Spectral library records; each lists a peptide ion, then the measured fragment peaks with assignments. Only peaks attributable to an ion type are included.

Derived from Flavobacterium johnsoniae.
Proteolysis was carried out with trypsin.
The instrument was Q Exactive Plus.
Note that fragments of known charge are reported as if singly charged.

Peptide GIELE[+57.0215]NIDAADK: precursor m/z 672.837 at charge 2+
1) [102.0552,119] imm E
2) [129.1022,374] y1-18
3) [130.0864,95] y1-17
4) [143.1178,999] a2
5) [147.1122,250] y1
6) [171.1127,526] b2
7) [215.1391,148] internal IE-28
8) [243.1333,56] internal IE
9) [244.1301,57] y2-18
10) [262.1400,69] y2
11) [300.1546,387] b3
12) [333.1778,76] y3
13) [404.2138,212] y4
14) [519.2410,223] y5
15) [632.3309,108] y6
16) [746.3678,481] y7
17) [932.4322,429] y8
18) [1045.5061,299] y9
19) [1174.5558,247] y10
How sure: 90%

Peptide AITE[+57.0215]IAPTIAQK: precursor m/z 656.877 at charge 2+
1) [101.0715,150] imm Q
2) [129.1022,276] y1-18
3) [147.1125,145] y1
4) [157.1336,520] a2
5) [185.1281,295] b2
6) [268.1656,109] b3-18
7) [275.1711,158] y2
8) [286.1771,109] b3
9) [346.2104,131] y3
10) [401.2017,174] internal ITE[+57.0215]
11) [454.2302,250] b4-18
12) [472.2379,174] b4
13) [728.4281,999] y7
14) [841.5128,780] y8
How sure: 90%

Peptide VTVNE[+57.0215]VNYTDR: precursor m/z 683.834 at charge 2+
1) [136.0763,124] imm Y
2) [173.1288,480] a2
3) [175.1187,370] y1
4) [183.1134,403] b2-18
5) [201.1244,466] b2
6) [282.1818,169] b3-18
7) [391.1932,156] y3
8) [400.1831,145] internal VNE[+57.0215]
9) [554.2584,177] y4
10) [668.2990,574] y5
11) [767.3655,792] y6
12) [953.4279,277] y7
13) [1067.4735,999] y8
14) [1166.5490,573] y9
15) [1267.5759,105] y10
How sure: 90%